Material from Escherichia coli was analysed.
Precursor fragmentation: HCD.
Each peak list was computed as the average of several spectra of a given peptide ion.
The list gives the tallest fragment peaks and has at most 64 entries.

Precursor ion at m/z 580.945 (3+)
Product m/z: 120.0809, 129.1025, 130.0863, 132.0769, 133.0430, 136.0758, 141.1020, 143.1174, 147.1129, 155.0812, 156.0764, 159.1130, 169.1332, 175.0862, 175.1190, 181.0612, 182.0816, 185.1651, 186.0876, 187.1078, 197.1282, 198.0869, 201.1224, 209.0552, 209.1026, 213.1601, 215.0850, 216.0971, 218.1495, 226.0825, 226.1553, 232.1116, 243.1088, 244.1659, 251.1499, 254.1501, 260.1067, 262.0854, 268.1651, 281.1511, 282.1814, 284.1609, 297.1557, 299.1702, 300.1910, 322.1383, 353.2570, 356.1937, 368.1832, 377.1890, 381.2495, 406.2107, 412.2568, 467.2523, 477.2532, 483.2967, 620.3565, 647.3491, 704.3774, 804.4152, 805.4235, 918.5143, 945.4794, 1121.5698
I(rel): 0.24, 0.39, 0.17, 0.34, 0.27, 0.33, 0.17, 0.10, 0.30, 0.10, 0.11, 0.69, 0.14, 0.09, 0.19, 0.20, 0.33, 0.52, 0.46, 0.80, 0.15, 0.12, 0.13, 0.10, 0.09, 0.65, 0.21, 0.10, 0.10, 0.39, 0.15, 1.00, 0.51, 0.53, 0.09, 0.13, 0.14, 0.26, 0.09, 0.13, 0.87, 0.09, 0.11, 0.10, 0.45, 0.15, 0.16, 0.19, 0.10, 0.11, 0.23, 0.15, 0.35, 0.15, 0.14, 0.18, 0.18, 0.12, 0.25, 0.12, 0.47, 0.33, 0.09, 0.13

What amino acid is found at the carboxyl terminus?
That is lysine (K).

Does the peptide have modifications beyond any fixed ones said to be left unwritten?
Yes, carbamidomethylation on C1, oxidation on M4 and oxidation on D7.

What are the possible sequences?
1. C(+57.02)VNM(+15.99)VAD(+15.99)LWHAPAPK [0.95]

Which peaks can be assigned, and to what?
232.1116 (a2), 244.1659 (y2), 129.1025 (y1-H2O), 412.2568 (y4), 147.1129 (y1), 133.0430 (a1), 620.3565 (y6), 483.2967 (y5), 130.0863 (y1-NH3), 226.1553 (y2-H2O), 260.1067 (b2), 1121.5698 (y10), 377.1890 (internal HAPA)